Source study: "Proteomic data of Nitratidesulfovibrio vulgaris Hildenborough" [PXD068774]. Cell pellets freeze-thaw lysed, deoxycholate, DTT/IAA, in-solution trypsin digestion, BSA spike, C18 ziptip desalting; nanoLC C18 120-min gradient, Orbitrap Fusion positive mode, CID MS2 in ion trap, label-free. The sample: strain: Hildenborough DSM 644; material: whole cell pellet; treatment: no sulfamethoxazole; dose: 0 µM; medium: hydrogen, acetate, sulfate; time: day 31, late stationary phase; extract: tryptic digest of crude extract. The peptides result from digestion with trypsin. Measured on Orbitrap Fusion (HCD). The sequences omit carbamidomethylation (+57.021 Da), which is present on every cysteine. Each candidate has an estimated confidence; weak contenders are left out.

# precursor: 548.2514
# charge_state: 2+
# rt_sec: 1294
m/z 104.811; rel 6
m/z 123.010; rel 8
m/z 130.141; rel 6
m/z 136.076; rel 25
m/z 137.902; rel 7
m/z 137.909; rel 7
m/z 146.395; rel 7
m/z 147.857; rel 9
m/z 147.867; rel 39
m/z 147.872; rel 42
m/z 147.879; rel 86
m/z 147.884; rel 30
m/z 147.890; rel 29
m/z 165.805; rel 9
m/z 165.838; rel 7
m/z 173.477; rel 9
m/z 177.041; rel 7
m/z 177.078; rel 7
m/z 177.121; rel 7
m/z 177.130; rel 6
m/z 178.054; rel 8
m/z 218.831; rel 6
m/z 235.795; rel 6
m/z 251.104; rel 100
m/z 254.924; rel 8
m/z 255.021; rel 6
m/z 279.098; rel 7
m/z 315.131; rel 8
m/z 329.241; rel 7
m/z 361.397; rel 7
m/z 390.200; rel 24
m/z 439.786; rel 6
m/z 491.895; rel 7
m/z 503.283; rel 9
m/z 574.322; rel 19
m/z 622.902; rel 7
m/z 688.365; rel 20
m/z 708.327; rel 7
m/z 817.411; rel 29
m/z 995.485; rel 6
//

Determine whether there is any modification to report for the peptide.
No.

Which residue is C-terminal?
Lysine, symbol K.

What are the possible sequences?
  DYENAINEK (99%)

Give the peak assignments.
immonium Y (136.076); a2 (251.104); b2 (279.098); int. ENA (315.131); y3 (390.200); y4 (503.283); y5 (574.322); y6 (688.365); y7 (817.411)

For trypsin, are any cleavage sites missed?
Zero.

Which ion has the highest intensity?
m/z 251.104 is labelled a2, which refers to the first 2 residues (DY), charge 1+, minus CO.